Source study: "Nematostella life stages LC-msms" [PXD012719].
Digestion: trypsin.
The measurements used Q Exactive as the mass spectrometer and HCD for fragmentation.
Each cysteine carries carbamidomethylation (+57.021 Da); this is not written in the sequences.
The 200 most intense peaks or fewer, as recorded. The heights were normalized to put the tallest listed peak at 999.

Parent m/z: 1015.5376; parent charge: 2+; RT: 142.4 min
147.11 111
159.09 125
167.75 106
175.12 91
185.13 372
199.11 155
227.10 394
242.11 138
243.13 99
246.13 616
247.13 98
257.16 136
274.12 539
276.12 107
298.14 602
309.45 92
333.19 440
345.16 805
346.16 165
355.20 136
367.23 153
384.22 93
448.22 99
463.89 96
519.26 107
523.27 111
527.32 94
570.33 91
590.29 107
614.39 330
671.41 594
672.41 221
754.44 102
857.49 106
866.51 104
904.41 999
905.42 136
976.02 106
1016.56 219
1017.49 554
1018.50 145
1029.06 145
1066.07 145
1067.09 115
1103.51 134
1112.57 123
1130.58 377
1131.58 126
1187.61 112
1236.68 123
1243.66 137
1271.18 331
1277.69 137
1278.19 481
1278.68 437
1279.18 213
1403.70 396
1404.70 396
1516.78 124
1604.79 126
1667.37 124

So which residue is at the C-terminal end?
K (lysine).

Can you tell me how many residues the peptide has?
Number of residues: 18.

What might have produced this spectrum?
1. LALESICLLLGEQAADWK	very high, 98%

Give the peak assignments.
y1 147.11 | y2 333.19 | y3 448.22 | y4 519.26 | y5 590.29 | y8 904.41 | y9 1017.49 | y10 1130.58 | y11 1243.66 | y12 1403.70 | y13 1516.78 | b2 185.13 | y10-H2O 1112.57 | imm. W 159.09 | y8 isotope 905.42 | y9 isotope 1018.50 | y10 isotope 1131.58 | y12 isotope 1404.70

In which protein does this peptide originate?
Dynein heavy chain, cytoplasmic (NEMVEDRAFT_v1g241316, A7RXA1), residues 3319 to 3336 (not unique: other genes encoding it, 1).